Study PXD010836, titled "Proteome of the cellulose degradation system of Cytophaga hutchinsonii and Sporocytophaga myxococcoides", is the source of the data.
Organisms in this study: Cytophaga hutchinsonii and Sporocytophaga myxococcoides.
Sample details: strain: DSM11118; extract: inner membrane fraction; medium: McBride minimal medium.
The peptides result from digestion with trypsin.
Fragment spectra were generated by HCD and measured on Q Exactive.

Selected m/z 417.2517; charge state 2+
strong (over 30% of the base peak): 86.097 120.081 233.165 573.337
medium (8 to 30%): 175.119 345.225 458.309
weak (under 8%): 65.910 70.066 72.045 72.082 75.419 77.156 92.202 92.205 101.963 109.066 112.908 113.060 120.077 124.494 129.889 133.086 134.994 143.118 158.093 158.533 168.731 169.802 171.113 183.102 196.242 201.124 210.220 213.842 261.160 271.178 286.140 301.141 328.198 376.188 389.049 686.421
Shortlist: {"FLDLGLR": "high"}
PTMs: none; Chemical formula: C39H64N10O10; Calculated mass: 832.4807 Da; Error: +9.8 ppm; Intensity explained: 85%; Bond coverage: 5 of 6; Protein's organism: Sporocytophaga myxococcoides; Residues the ladder does not order: G5-L6
Fragment ions: 86.097 L/I immonium, 120.081 F immonium, 143.118 internal LG-CO, 158.093 y1-NH3, 171.113 internal LG, 175.119 y1, 233.165 a2, 261.160 b2, 271.178 y2-NH3, 286.140 internal DLG, 328.198 y3-NH3, 345.225 y3, 376.188 b3, 458.309 y4, 573.337 y5, 686.421 y6